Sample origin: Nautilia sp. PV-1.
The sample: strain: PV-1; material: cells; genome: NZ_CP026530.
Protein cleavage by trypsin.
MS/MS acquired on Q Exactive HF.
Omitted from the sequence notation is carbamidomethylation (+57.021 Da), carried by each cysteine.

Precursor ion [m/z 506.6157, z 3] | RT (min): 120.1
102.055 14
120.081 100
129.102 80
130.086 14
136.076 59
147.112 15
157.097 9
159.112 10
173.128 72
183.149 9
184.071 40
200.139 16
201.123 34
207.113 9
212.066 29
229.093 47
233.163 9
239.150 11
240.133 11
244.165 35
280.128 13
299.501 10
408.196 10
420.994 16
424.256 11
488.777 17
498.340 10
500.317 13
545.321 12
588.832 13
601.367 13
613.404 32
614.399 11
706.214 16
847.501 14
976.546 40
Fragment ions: 147.112 = y1, 244.165 = y2, 500.317 = y4, 613.404 = y5, 847.501 = y7, 424.256 = y7++, 976.546 = y8, 488.777 = y8++, 545.321 = y9++, 588.832 = y10++, 229.093 = b2, 129.102 = y1-H2O, 130.086 = y1-NH3, 212.066 = b2-NH3, 173.128 = int IS-CO, 201.123 = int IS, 102.055 = imm E, 120.081 = imm F
Sequence: NNISIESFLQKPK
Certainty: 0.99
Close rivals: nothing close
Mods: none
Formula: C68H112N18O21
Precursor mass error: +0.2 ppm
Bond coverage: 9 of 12
Protein: Homoserine dehydrogenase (NAMH_0468, B9L8C8)